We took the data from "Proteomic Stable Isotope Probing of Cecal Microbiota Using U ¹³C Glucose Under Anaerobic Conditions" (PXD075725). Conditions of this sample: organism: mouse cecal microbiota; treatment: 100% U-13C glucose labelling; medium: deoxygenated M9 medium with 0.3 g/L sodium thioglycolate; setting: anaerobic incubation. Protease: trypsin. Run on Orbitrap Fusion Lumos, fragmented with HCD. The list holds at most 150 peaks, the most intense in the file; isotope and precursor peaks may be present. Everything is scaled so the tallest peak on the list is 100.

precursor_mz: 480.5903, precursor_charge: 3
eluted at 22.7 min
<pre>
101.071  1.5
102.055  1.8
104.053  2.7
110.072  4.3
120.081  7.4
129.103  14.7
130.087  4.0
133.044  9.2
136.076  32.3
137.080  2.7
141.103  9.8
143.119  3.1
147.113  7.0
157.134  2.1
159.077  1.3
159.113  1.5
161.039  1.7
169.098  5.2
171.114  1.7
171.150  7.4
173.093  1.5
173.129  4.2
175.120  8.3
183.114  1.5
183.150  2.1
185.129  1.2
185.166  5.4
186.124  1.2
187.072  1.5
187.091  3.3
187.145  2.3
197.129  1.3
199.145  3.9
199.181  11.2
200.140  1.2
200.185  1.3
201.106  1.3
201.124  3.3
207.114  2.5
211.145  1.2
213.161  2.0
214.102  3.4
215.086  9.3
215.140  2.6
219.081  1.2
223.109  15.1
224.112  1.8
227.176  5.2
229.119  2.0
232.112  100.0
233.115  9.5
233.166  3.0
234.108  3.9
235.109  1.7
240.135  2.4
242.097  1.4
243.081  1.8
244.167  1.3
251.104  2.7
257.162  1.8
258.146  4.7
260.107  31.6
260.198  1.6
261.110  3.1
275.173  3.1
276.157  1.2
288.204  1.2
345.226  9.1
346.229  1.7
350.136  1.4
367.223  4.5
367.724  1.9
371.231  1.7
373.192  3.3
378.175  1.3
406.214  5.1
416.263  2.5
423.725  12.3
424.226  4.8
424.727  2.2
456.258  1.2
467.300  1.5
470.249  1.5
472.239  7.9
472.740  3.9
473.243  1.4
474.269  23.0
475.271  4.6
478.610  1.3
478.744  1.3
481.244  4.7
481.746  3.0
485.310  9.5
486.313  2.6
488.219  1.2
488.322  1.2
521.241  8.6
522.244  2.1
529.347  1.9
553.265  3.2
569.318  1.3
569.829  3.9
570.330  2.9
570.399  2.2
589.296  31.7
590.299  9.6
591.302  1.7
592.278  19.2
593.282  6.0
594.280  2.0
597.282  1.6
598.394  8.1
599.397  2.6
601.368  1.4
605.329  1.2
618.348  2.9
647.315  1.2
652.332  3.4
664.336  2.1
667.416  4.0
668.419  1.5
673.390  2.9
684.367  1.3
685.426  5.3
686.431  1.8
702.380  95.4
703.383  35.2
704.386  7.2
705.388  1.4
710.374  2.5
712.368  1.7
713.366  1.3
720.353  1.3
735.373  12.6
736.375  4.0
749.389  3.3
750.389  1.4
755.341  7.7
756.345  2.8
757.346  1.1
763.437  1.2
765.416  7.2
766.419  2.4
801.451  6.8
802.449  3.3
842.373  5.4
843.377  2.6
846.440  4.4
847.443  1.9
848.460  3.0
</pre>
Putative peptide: KVVTGLSYADMQK
Confidence: secure, 99%
Modified residues: none
Molecular formula: C63H106N16O20S
Intensity explained: 20%
Bond coverage: 8 of 12
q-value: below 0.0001
Neutral mass: 1438.749 Da
Marked peaks: 101.071 -> immonium Q | 104.053 -> immonium M | 129.103 -> y1-H2O | 130.087 -> y1-NH3 | 136.076 -> immonium Y | 137.080 -> immonium Y isotope | 147.113 -> y1 | 211.145 -> b2-NH3 | 257.162 -> y2-H2O | 258.146 -> y2-NH3 | 275.173 -> y2 | 378.175 -> y6(2+) | 406.214 -> y3 | 467.300 -> b5-H2O | 485.310 -> b5 | 486.313 -> b5 isotope | 521.241 -> y4 | 522.244 -> y4 isotope | 570.399 -> a6 | 592.278 -> y5 | 593.282 -> y5 isotope | 594.280 -> y5 2nd isotope | 598.394 -> b6 | 599.397 -> b6 isotope | 667.416 -> b7-H2O | 668.419 -> b7-H2O isotope | 685.426 -> b7 | 686.431 -> b7 isotope | 755.341 -> y6 | 756.345 -> y6 isotope | 757.346 -> y6 2nd isotope | 842.373 -> y7 | 843.377 -> y7 isotope